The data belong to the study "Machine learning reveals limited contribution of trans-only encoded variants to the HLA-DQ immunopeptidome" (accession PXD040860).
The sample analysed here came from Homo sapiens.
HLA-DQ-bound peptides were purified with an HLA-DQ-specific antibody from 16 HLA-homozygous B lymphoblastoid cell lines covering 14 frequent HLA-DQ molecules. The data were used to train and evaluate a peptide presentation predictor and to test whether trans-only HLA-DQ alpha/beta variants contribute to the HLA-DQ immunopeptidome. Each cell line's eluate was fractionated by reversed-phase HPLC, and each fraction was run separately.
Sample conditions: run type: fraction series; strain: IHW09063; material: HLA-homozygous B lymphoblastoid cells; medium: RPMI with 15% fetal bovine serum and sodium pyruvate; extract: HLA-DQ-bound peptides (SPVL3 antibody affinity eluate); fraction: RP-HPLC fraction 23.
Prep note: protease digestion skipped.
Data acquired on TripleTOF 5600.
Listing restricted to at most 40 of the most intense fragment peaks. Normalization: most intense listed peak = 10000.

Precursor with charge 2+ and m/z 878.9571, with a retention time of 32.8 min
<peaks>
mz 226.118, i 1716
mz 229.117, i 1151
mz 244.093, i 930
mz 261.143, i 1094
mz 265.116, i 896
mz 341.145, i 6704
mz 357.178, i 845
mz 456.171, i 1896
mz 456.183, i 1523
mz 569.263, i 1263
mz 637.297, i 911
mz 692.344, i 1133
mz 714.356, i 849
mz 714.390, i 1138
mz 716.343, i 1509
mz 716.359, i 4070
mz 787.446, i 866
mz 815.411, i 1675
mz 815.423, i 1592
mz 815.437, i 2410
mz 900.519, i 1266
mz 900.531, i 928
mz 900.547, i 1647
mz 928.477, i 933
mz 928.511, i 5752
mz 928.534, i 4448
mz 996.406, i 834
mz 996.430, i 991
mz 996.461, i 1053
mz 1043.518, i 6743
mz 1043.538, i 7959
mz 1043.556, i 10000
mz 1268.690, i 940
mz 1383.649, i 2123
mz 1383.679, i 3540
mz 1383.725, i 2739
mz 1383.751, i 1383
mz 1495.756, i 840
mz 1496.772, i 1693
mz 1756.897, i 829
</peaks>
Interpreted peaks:
261.143 y2 +LE
714.356 y6
716.359 b6
815.423 b7 +V
928.511 b8 +I
1043.538 b9 +D
1383.679 b12 +PQD
692.344 b12++
1496.772 b13 +L
1383.649 y12-NH3
900.519 a8
1756.897 precursor
341.145 internal DPQ
357.178 internal QDL
456.171 internal DPQD
Sequences that fit:
- SIRETEVIDPQDLLE (confidence 0.99)
Molecular formula: C75H125N19O29
Monoisotopic mass: 1755.8891 Da
Share of listed intensity explained: 46%
Cleavages seen: 6 of 14
From protein: Syndecan-4 (SDC4, P31431)
Position in protein: 20-34
Species: Homo sapiens
Order not shown by the fragments: S1-E6, P10-D12, L14-E15